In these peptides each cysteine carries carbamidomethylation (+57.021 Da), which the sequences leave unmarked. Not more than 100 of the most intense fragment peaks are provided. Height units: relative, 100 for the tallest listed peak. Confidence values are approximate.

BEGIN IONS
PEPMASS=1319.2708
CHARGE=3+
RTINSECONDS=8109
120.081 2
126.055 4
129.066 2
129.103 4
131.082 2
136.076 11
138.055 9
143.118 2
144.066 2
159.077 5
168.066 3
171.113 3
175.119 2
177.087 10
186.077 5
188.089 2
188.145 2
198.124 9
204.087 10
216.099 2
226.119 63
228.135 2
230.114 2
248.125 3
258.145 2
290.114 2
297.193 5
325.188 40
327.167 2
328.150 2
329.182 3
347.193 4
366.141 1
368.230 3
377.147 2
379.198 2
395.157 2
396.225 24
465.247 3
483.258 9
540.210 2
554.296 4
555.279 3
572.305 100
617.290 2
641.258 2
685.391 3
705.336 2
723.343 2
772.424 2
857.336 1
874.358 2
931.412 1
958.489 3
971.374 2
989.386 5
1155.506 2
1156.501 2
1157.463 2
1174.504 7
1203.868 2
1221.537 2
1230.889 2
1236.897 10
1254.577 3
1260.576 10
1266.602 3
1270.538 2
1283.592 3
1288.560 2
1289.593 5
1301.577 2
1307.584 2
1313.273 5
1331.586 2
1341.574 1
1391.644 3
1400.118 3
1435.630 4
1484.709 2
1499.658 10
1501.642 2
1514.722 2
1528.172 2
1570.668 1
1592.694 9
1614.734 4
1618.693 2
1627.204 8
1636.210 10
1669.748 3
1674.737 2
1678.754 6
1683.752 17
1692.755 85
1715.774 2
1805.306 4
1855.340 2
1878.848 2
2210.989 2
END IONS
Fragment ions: y_2 +SA 177.087 | y_3 +A 248.125 | y_4 +V 347.193 | y_6 +PQ 572.305 | y_7 +I 685.391 | y_8 +S 772.424 | y_10 +GE 958.489 | y_15 1514.722 | y_26(2+) 1391.644 | b_4 395.157 | b_8 874.358 | b_9 +D 989.386 | b_11 +GK 1174.504 | b_14 +PET 1501.642 | b_15 +I 1614.734 | b_16 +T 1715.774 | b_17 +Y 1878.848 | b_22(2+) 1221.537 | b_24(2+) +GY 1331.586 | b_25(2+) +H 1400.118 | b_26(2+) +A 1435.630 | b_27(2+) +Q 1499.658 | b_28(2+) +G 1528.172 | b_29(2+) +E 1592.694 | b_30(2+) +S 1636.210 | b_31(2+) +I 1692.755 | b_33(2+) +PQ 1805.306 | y_2-H2O 159.077 | y_3-H2O 230.114 | y_4-H2O 329.182 | y_6-H2O 554.296 | y_6-NH3 555.279 | b_3-H2O 290.114 | b_4-H2O 377.147 | b_5-H2O 540.210 | b_6-H2O 641.258 | b_8-NH3 857.336 | b_9-H2O 971.374 | b_11-H2O 1156.501 | b_17-NH3(2+) 931.412 | b_30-H2O(2+) 1627.204 | b_31-H2O(2+) 1683.752 | precursor-H2O(3+) 1313.273 | int VA-CO 143.118 | int VA 171.113 | int PQ-CO 198.124 | int TN 216.099 | int PQ 226.119 | int QV 228.135 | int VAS 258.145 | int PQV 325.188 | int PET 328.150 | int PQVA 396.225 | int PQVAS 483.258 | F immonium 120.081 | Y immonium 136.076
Match: GSYSYTNTDGKPETITYFADETGYHAQGESIPQVASA (confidence 99%)
Explained intensity: 79%
Precursor neutral mass: 3954.791 Da
Residues the ladder does not order: G1-S4, Y5-T8, G10-K11, P12-T14, F18-T22, G23-Y24, P32-Q33, S36-A37

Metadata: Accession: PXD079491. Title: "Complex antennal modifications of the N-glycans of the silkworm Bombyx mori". Sample source (organism): Bombyx mori. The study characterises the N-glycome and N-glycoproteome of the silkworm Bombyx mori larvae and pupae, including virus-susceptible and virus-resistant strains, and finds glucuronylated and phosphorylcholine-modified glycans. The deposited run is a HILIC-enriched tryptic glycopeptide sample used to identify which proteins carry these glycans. Sample details: extract: HILIC glycopeptide enrichment, trypsin in-solution digest. Enzymatic digestion was performed using trypsin. MS instrument: Q Exactive HF | fragmentation: HCD.